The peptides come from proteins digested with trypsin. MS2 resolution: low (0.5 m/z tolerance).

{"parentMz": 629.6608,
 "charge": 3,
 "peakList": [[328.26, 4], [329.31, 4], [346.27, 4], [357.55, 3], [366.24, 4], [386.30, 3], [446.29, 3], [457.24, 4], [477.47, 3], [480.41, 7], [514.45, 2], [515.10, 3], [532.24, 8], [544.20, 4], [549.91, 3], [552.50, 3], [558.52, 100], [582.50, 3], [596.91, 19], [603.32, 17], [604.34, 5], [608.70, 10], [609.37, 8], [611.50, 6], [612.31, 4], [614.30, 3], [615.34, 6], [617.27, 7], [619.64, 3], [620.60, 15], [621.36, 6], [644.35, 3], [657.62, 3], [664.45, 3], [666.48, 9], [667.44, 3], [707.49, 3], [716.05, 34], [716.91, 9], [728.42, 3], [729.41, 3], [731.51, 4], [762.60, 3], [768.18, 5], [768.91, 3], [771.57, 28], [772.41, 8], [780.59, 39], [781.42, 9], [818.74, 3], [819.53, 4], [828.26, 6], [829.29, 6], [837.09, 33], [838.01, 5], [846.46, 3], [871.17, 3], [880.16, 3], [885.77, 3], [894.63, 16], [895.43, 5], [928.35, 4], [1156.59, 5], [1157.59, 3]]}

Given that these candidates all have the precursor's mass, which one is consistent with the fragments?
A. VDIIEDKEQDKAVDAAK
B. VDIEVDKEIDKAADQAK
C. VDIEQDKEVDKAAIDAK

B, namely VDIEVDKEIDKAADQAK.

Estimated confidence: 99%
Explained peaks: 346.27 -> y3 | 457.24 -> b4 | 480.41 -> y9(2+) | 532.24 -> y5 | 558.52 -> y15(3+) | 596.91 -> y16(3+) | 603.32 -> y6 | 604.34 -> y6 13C | 608.70 -> y11(2+) | 666.48 -> y12(2+) | 716.05 -> y13(2+) | 731.51 -> y7 | 771.57 -> b14(2+) or y14-H2O(2+) | 780.59 -> y14(2+) | 837.09 -> y15(2+) | 846.46 -> y8 | 894.63 -> y16(2+) | 928.35 -> b8 | 1156.59 -> b10 | 1157.59 -> b10 13C